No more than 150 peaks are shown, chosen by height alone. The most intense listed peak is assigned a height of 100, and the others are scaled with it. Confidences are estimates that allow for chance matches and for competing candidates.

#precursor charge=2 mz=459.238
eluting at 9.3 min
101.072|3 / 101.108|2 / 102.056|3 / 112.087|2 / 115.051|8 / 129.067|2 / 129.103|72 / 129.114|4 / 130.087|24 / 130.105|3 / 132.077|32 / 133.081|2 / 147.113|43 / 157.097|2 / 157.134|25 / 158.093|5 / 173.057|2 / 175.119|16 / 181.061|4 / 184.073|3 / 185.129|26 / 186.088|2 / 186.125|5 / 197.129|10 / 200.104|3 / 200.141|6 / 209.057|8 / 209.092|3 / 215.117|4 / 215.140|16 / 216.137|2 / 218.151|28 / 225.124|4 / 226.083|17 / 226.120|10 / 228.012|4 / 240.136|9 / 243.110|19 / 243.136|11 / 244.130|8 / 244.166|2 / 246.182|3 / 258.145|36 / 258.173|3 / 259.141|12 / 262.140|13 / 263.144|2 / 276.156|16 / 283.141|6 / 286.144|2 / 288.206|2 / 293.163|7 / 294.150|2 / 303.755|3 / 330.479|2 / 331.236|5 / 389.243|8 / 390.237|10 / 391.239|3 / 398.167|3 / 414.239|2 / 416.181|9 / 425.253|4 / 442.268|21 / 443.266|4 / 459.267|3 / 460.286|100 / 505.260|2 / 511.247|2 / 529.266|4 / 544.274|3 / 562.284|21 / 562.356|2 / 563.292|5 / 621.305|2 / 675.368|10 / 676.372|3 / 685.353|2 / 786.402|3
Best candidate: NQIGDKDK
P(correct): 99%
Chemical formula: C37H64N12O15
Monoisotopic mass: 916.4614 Da
Backbone bonds with an ion: 6 of 7
Annotation:
- y1, 147.113
- y2, 262.140
- y3, 390.237
- y4, 505.260
- y5, 562.284
- y6, 675.368
- b2, 243.110
- y1-H2O, 129.103
- y1-NH3, 130.087
- y2-H2O, 244.130
- y5-H2O, 544.274
- y7-NH3, 786.402
- b2-NH3, 226.083
- a2, 215.117
- GDKD internal, 416.181
- imm. Q, 101.072
- imm. K, 101.108
- y1-H2O iso1, 130.105
- y2 iso1, 263.144
- y3 iso1, 391.239
- y5 iso1, 563.292
- y6 iso1, 676.372

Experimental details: The sample originates from Drosophila melanogaster. The sample: extract: affinity pull-down. Cleaved with trypsin. Recorded with HCD fragmentation (instrument: Q Exactive).